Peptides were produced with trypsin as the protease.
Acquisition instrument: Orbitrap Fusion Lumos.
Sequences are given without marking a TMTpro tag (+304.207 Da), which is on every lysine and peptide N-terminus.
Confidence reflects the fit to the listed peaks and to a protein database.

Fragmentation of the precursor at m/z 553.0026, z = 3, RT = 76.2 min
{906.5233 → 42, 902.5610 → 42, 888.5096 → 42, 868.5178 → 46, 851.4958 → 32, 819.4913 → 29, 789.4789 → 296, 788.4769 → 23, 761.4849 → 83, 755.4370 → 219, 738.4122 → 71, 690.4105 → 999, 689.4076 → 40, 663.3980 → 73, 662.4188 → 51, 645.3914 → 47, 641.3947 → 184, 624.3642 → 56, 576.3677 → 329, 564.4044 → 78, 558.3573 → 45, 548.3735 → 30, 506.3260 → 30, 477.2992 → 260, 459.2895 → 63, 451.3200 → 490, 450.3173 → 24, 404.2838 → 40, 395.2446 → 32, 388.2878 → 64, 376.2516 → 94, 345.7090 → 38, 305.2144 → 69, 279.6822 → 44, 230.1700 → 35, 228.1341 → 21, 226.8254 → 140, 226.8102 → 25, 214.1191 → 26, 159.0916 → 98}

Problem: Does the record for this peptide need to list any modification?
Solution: Reportable modification: yes; oxidation to kynurenine on W8.

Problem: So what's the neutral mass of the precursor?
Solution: The m/z less the proton mass (1.00728), all multiplied by 3, is 1655.986 Da.

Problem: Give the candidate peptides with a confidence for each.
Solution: ATVNVLNW(+3.99)K (very likely, 90%)

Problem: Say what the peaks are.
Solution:
Imm-W: 159.0916
int. VN: 214.1191
int. LN: 228.1341
intact tag: 305.2144
b(1): 376.2516
y(1): 451.3200
b(2)-H2O: 459.2895
b(2): 477.2992
a(3): 548.3735
b(3)-H2O: 558.3573
b(3): 576.3677
y(2)-NH3: 624.3642
y(2): 641.3947
a(4): 662.4188
b(4): 690.4105
y(3)-NH3: 738.4122
y(3): 755.4370
a(5): 761.4849
b(5): 789.4789
y(4)-NH3: 851.4958
y(4): 868.5178
b(6): 902.5610

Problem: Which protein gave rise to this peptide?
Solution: Large ribosomal subunit protein uL4 (rplD, P61061), residues 2 to 10.

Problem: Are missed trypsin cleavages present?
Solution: There are none.

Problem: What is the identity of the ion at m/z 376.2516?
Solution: mz=376.2516; ion=b(1); description=the first residue (A), charge 1+